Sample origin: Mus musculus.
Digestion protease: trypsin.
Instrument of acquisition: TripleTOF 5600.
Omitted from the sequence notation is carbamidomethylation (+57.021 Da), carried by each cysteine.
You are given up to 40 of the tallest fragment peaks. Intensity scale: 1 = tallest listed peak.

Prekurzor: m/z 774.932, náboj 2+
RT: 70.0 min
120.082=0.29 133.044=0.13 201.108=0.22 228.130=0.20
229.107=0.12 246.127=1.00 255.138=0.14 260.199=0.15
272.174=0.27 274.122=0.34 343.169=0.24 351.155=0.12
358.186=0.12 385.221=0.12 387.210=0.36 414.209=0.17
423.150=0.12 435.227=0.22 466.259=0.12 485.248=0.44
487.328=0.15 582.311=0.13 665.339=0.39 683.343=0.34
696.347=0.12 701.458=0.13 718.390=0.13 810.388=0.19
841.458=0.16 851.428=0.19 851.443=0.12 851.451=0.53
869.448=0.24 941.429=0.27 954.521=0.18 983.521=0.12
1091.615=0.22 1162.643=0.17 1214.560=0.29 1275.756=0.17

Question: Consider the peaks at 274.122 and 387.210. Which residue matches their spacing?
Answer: Peak-to-peak difference 113.088; matches leucine or isoleucine (L/I), residue mass 113.084.

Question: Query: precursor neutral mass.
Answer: Take the m/z, subtract 1.00728, multiply what remains by 2, and you get 1547.849 Da.

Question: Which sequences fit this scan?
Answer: CLLADFQTLLNLK
Probability correct: 99%
Could also be: -

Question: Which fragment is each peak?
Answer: 120.082 -> Imm-F; 133.044 -> a1; 246.127 -> a2; 260.199 -> y2; 274.122 -> b2; 387.210 -> b3; 487.328 -> y4; 701.458 -> y6; 1091.615 -> y9; 1162.643 -> y10

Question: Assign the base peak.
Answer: What appears at m/z 246.127 is a2, namely the first 2 residues (CL), charge 1+, minus CO.